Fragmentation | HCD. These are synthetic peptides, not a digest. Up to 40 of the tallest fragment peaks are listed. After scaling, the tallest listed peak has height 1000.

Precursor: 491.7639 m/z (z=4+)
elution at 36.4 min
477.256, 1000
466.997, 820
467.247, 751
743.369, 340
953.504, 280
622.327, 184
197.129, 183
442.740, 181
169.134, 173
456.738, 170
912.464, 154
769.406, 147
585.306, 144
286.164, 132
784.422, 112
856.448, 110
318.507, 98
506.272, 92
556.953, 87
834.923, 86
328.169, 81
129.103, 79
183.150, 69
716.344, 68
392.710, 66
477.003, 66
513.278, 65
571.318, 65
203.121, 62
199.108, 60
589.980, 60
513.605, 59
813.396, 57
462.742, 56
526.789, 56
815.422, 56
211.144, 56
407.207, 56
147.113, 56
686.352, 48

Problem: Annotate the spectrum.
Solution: 147.113 y1 +K | 571.318 y5 | 286.164 y5^2+ | 686.352 y6 +D | 743.369 y7 +G | 856.448 y8 +L | 953.504 y9 +P | 477.256 y9^2+ | 318.507 y9^3+ | 526.789 y10^2+ +V | 769.406 y14^2+ | 513.278 y14^3+ | 834.923 y15^2+ +M | 556.953 y15^3+ | 589.980 y16^3+ +V | 622.327 y17^3+ +P | 466.997 y17^4+ | 197.129 b2 +VP | 912.464 b8 | 456.738 b8^2+ | 506.272 b9^2+ +V | 129.103 y1-H2O | 169.134 a2 | 183.150 PL-CO internal | 211.144 PL internal | 328.169 PVM internal | 585.306 PKEMV internal | 467.247 y17^4+ iso1

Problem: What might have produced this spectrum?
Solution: {"VPVMPKEMVPLGDSHSLK": "almost certain, 99%"}